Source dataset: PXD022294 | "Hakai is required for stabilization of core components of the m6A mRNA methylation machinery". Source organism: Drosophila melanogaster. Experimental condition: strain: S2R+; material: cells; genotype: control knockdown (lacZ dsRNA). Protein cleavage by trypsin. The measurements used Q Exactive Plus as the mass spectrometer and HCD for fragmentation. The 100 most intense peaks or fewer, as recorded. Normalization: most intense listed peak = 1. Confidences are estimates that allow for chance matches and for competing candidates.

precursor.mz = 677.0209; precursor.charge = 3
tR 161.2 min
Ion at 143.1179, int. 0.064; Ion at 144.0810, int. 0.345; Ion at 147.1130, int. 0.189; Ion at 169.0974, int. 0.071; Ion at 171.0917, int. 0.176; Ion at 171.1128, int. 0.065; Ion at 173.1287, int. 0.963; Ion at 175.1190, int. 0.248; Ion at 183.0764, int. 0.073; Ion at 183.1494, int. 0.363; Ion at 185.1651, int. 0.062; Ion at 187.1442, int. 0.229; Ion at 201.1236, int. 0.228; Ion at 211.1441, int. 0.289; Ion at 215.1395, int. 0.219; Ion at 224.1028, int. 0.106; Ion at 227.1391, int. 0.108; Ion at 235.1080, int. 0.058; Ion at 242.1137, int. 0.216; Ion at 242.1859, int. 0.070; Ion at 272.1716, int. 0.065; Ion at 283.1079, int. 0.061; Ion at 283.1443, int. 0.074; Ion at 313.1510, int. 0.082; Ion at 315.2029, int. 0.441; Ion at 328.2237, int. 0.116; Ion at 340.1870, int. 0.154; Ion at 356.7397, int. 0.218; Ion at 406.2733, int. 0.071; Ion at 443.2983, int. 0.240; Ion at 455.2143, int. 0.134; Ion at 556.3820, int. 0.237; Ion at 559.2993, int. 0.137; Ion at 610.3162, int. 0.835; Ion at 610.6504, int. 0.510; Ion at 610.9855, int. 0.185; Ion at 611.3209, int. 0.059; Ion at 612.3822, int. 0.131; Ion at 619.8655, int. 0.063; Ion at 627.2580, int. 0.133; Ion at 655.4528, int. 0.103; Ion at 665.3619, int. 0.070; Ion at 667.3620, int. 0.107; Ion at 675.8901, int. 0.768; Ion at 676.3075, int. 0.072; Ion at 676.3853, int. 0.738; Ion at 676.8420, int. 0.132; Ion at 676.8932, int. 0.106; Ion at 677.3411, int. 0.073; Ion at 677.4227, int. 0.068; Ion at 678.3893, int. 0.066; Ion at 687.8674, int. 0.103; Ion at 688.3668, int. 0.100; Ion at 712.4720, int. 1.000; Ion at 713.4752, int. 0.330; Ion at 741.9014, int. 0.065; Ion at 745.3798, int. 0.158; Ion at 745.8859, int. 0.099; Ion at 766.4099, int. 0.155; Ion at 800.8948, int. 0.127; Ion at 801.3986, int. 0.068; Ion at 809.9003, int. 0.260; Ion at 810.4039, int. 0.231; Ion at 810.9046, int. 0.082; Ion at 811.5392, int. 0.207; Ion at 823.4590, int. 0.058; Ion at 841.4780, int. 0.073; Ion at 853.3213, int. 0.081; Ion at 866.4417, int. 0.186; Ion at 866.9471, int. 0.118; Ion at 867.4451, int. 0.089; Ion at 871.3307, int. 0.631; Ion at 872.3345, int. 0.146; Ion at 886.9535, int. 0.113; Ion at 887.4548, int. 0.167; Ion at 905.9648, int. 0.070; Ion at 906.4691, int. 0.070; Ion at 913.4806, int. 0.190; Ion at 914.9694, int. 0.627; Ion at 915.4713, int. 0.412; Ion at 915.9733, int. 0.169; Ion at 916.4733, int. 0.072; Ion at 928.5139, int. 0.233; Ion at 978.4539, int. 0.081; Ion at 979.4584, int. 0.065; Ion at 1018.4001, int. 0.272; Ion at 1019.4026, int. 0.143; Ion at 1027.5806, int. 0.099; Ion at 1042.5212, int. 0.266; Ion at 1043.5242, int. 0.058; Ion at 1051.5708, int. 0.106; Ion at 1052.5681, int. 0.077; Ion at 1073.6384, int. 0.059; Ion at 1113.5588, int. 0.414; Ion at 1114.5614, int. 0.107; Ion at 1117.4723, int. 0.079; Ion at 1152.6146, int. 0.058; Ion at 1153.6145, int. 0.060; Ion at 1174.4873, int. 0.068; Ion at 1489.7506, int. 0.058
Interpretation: SIPLEDGDEDFVGVIKPAK (firm, 99%)
Mods: none | Formula: C91H145N21O31 | Calculated mass: 2028.0415 Da | Mass error: -0.3 ppm | Intensity explained: 50% | Bonds covered: 13 of 18 | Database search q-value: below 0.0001 | From protein: Dynein heavy chain, cytoplasmic (Dhc64C, P37276) | Residues: 2370-2388
Peak annotations:
ion	m/z
y1	147.1130
a2	173.1287
b2	201.1236
y3	315.2029
int(PLE)	340.1870
y7^2	356.7397
y8^2	406.2733
y4	443.2983
int(PLED)	455.2143
y5	556.3820
y17^3	610.3162
y17^3 M+1	610.6504
y17^3 M+2	610.9855
y17^3 M+3	611.3209
int(PLEDGD)	627.2580
y6	655.4528
y13^2	687.8674
y13^2 M+1	688.3668
y7	712.4720
y7 M+1	713.4752
y14^2	745.3798
y14^2 M+1	745.8859
y15-18^2	800.8948
y15-18^2 M+1	801.3986
y15^2	809.9003
y15^2 M+1	810.4039
y15^2 M+2	810.9046
y8	811.5392
y16^2	866.4417
y16^2 M+1	866.9471
y16^2 M+2	867.4451
y17-18^2	905.9648
y17-18^2 M+1	906.4691
y17^2	914.9694
y17^2 M+1	915.4713
y17^2 M+2	915.9733
y17^2 M+3	916.4733
y10	1073.6384
y14	1489.7506